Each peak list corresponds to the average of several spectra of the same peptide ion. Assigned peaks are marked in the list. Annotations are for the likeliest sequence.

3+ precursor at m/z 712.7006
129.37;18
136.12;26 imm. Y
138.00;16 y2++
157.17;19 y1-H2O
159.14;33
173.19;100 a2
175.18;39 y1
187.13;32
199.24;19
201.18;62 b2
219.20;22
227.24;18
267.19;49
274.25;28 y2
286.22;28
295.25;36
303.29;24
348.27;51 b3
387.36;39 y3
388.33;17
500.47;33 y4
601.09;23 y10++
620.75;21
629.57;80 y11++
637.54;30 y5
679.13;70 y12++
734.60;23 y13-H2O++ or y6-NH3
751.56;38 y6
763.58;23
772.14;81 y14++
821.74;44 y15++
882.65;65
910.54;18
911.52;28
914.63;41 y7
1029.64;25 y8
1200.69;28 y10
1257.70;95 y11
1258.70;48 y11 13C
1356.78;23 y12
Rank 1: SLFFVGEVGGNDYNHLIVR
Confidence: very strong
PTMs: none
Theoretical neutral mass: 2135.0800 Da
Cleavages seen: 15 of 18
Order not fixed by the main ion series: S1-L2, G6-E7, G10-N11

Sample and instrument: The biological source of the sample is Zea mays. The data were collected using HCD fragmentation. Fragment tolerance: 0.5 m/z.